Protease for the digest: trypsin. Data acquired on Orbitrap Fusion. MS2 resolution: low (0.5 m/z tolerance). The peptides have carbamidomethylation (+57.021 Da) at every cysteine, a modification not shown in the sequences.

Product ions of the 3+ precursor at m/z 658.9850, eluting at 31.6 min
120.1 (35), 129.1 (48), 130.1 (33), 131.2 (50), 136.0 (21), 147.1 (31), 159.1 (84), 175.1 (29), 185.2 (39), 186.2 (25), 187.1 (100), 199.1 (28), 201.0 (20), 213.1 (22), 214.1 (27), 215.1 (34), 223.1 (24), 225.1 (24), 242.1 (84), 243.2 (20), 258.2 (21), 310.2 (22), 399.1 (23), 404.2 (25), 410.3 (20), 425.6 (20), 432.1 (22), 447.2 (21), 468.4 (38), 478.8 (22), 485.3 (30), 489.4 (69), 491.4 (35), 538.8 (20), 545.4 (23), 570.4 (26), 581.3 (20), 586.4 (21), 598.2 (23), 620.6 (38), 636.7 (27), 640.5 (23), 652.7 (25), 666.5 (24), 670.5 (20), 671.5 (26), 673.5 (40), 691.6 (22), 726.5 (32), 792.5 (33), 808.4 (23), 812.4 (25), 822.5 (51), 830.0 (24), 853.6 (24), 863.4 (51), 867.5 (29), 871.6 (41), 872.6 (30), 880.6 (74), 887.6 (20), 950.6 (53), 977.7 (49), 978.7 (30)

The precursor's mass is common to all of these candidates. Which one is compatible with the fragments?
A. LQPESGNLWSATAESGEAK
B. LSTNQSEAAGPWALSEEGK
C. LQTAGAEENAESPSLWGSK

Chosen: A (LQPESGNLWSATAESGEAK). The b and y ion matches total 14 for A, 3 for B and 5 for C.

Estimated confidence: 0.99
Peak annotations: 147.1 -> y1; 404.2 -> y4; 491.4 -> y5; 620.6 -> y6; 691.6 -> y7; 792.5 -> y8; 863.4 -> y9; 950.6 -> y10; 867.5 -> y17++; 242.1 -> b2; 468.4 -> b4; 726.5 -> b7; 129.1 -> y1-H2O; 214.1 -> a2; 159.1 -> imm. W